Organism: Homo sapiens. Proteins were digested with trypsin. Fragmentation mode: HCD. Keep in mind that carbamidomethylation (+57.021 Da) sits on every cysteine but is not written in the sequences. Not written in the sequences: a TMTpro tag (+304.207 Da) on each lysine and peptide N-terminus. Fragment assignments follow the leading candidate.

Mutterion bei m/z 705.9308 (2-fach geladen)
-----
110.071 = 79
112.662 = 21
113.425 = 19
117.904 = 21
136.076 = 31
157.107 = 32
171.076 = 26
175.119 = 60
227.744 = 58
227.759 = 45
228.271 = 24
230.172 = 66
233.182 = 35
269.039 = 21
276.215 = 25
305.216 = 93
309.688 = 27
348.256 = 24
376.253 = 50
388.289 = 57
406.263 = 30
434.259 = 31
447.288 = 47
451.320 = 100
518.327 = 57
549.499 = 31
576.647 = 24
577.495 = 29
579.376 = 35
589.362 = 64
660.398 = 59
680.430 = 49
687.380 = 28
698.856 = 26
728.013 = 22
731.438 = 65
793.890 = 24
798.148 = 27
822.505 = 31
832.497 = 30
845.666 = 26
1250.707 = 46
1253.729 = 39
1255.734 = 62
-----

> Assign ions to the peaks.
y1 +K 451.320, y2 +Q 579.376, y3 +T 680.430, y5 +AA 822.505, b1 +A 376.253, b2 +A 447.288, b3 +A 518.327, b4 +A 589.362, b5 +A 660.398, b6 +A 731.438, b7 +T 832.497, a1 348.256, tag ion 305.216

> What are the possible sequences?
- AAAAAATQK, probability 0.99

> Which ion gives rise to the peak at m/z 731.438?
m/z 731.438 is due to b6, that is, the first 6 residues (AAAAAA), charge 1+.

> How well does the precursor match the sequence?
Calculated m/z: 705.9317; error: -1.2 ppm.